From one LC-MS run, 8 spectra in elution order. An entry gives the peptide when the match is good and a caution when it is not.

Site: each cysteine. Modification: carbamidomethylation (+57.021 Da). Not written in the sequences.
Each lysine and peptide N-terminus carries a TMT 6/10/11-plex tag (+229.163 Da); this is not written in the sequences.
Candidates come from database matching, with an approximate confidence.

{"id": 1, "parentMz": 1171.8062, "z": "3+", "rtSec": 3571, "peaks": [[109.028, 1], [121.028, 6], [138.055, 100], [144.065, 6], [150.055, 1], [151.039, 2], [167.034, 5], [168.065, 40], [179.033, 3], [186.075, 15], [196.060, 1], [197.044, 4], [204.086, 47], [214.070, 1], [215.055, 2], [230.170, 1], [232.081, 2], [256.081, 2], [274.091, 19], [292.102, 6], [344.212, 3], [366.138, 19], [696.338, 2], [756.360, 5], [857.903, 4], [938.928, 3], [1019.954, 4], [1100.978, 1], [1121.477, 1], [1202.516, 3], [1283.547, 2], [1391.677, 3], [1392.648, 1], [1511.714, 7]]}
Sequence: no reliable match

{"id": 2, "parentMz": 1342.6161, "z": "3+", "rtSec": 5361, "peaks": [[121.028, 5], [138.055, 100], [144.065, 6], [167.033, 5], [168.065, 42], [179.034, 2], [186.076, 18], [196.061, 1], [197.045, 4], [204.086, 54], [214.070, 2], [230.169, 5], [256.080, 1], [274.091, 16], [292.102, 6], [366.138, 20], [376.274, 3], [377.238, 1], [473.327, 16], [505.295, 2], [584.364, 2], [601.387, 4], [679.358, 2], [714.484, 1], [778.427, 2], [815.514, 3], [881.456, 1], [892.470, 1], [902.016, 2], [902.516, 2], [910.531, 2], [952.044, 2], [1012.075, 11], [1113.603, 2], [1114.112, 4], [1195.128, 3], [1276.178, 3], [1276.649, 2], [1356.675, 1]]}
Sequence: FQSSVN[Glycan:HexNAc4Hex5NeuAc2]LTIQPK picked at isotope +1, fairly high
Modified residues: an N-glycan of composition HexNAc4Hex5NeuAc2 on N6; Bonds covered: 9 of 11
Labelled peaks: 138.055 HexNAc fragment oxonium; 144.065 HexNAc fragment oxonium; 168.065 HexNAc-2H2O oxonium; 186.076 HexNAc-H2O oxonium; 204.086 HexNAc oxonium; 230.169 whole tag; 274.091 NeuAc-H2O oxonium; 292.102 NeuAc oxonium; 366.138 HexHexNAc oxonium; 376.274 y1+; 377.238 b1+; 473.327 y2+; 505.295 b2+; 584.364 y3-NH3+; 601.387 y3+; 679.358 b4+; 778.427 b5+; 815.514 y5+; 892.470 b6+; 910.531 Y0++; 1012.075 Y1++

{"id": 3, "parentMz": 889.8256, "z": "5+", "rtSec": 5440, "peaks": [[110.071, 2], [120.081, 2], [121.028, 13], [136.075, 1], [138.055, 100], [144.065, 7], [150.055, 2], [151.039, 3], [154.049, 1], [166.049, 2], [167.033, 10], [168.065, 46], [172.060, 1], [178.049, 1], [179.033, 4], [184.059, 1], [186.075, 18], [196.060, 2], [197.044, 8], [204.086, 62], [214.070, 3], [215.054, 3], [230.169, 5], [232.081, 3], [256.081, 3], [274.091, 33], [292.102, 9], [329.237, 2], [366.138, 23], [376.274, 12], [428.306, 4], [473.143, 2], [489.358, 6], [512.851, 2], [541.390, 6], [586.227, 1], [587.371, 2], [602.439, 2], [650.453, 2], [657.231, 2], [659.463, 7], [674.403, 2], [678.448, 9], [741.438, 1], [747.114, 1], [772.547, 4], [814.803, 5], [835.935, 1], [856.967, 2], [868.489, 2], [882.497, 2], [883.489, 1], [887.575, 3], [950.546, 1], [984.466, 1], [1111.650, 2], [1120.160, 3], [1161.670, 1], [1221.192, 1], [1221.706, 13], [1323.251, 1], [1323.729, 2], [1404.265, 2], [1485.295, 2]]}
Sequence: VVLHPN[Glycan:HexNAc4Hex5NeuAc2]YSNVDIGLIK picked at isotope +1, fairly high
Modified residues: an N-glycan of composition HexNAc4Hex5NeuAc2 on N6; Bonds covered: 10 of 15
Labelled peaks: 110.071 imm. H; 136.075 imm. Y; 138.055 HexNAc fragment oxonium; 144.065 HexNAc fragment oxonium; 168.065 HexNAc-2H2O oxonium; 186.075 HexNAc-H2O oxonium; 204.086 HexNAc oxonium; 230.169 whole tag; 274.091 NeuAc-H2O oxonium; 292.102 NeuAc oxonium; 329.237 b1+; 366.138 HexHexNAc oxonium; 376.274 y1+; 428.306 b2+; 489.358 y2+; 541.390 b3+; 602.439 y3+; 650.453 a4+; 657.231 HexHexNAcNeuAc oxonium; 659.463 y4+; 678.448 b4+; 747.114 Y0+++; 772.547 y5+; 814.803 Y1+++; 882.497 Y2+++; 887.575 y6+; 1120.160 Y0++; 1221.706 Y1++; 1323.251 Y2++; 1404.265 Y3++; 1485.295 Y4++

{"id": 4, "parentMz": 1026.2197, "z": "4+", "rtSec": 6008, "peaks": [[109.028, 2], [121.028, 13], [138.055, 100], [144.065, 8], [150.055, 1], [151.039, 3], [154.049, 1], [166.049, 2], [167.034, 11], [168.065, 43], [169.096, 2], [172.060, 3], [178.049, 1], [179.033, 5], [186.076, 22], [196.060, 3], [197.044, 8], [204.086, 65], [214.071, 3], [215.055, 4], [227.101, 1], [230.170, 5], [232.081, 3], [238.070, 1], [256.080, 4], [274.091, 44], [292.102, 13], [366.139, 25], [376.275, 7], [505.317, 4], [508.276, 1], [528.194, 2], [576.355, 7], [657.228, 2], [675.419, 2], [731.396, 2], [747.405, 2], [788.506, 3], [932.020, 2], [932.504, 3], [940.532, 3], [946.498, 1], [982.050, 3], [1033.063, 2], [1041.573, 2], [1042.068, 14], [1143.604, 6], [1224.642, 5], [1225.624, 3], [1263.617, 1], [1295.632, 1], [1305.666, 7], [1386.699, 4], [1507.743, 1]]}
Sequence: GNQSLFTDLVAEK, glycosylated (about 2222 Da of glycan, composition uncertain), fairly high
Labelled peaks: 138.055 HexNAc fragment oxonium; 144.065 HexNAc fragment oxonium; 168.065 HexNAc-2H2O oxonium; 186.076 HexNAc-H2O oxonium; 204.086 HexNAc oxonium; 230.170 whole tag; 274.091 NeuAc-H2O oxonium; 292.102 NeuAc oxonium; 366.139 HexHexNAc oxonium; 376.275 y1+; 505.317 y2+; 528.194 Hex2HexNAc oxonium; 576.355 y3+; 657.228 HexHexNAcNeuAc oxonium; 675.419 y4+; 788.506 y5+; 940.532 Y0++; 1042.068 Y1++; 1143.604 Y2++; 1224.642 Y3++; 1305.666 Y4++

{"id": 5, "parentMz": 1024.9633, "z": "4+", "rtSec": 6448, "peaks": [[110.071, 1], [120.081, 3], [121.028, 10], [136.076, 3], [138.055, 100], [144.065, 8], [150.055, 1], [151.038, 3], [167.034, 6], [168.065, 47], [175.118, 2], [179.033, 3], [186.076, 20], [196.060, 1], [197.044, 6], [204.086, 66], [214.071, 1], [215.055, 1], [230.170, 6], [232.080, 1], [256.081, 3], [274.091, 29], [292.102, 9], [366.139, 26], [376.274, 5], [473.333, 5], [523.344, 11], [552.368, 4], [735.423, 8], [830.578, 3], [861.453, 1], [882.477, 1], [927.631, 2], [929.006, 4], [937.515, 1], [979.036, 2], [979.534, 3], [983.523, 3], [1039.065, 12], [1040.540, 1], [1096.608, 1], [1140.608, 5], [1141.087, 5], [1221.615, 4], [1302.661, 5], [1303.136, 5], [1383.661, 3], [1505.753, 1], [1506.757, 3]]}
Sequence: NYTGIITFPDFK with an N-glycan of about 2223 Da, composition not settled, fairly high
Labelled peaks: 120.081 imm. F; 136.076 imm. Y; 138.055 HexNAc fragment oxonium; 144.065 HexNAc fragment oxonium; 168.065 HexNAc-2H2O oxonium; 186.076 HexNAc-H2O oxonium; 204.086 HexNAc oxonium; 230.170 whole tag; 366.139 HexHexNAc oxonium; 376.274 y1+; 523.344 y2+; 735.423 y4+; 882.477 y5+; 937.515 Y0++; 983.523 y6+; 1039.065 Y1++; 1096.608 y7+; 1140.608 Y2++; 1221.615 Y3++; 1302.661 Y4++; 1383.661 Y5++

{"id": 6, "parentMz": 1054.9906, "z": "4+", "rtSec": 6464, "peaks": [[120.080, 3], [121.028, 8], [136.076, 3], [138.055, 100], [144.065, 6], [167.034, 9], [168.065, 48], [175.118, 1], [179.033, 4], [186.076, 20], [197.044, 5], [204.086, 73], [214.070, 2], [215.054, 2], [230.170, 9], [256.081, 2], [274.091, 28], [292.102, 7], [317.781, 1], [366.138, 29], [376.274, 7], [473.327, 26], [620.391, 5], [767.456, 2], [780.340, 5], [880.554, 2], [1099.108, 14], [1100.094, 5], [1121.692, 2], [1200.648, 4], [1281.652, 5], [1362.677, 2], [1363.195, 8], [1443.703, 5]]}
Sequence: ANLTEDQILFFPK, glycosylated (about 2223 Da of glycan, composition uncertain), fairly high
Labelled peaks: 120.080 imm. F; 138.055 HexNAc fragment oxonium; 144.065 HexNAc fragment oxonium; 168.065 HexNAc-2H2O oxonium; 186.076 HexNAc-H2O oxonium; 204.086 HexNAc oxonium; 230.170 whole tag; 366.138 HexHexNAc oxonium; 376.274 y1+; 473.327 y2+; 620.391 y3+; 767.456 y4+; 880.554 y5+; 1099.108 Y1++; 1121.692 y7+; 1200.648 Y2++; 1281.652 Y3++; 1362.677 Y4++; 1443.703 Y5++

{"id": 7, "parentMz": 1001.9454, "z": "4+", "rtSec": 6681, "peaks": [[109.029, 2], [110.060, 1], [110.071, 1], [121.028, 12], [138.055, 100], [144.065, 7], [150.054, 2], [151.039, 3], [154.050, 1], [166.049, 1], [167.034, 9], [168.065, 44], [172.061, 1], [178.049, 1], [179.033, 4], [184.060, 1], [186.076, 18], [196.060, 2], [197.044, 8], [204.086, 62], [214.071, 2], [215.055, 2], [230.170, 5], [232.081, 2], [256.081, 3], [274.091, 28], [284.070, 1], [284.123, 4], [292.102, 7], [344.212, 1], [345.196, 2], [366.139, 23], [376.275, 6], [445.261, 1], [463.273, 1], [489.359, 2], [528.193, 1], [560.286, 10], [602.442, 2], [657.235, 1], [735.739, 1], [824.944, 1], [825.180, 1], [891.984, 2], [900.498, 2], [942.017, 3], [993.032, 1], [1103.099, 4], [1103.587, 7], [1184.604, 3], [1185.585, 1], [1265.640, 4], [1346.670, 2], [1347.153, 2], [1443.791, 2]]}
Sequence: none found

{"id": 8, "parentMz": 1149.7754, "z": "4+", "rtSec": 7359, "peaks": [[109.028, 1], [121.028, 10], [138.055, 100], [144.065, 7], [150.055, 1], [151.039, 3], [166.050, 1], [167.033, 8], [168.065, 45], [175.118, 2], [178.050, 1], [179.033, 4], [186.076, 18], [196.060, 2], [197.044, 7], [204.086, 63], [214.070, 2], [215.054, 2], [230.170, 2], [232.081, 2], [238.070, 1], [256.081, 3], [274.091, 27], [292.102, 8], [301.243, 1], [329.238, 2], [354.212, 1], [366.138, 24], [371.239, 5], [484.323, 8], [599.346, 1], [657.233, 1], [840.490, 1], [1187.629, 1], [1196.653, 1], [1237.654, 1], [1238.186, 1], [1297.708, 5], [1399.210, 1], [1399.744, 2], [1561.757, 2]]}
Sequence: unknown

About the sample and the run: The sample analysed here came from Felis catus. The study looks for serum protein biomarkers of feline primary cardiomyopathy with congestive heart failure. Serum from cats with cardiomyopathy and congestive heart failure, cats with asymptomatic cardiomyopathy and healthy cats was compared by TMT-based quantitative proteomics. Each run is a TMT sixplex pool of five samples plus a pooled internal standard. Conditions of this sample: material: serum. For digestion, trypsin was used. The instrument was Q Exactive.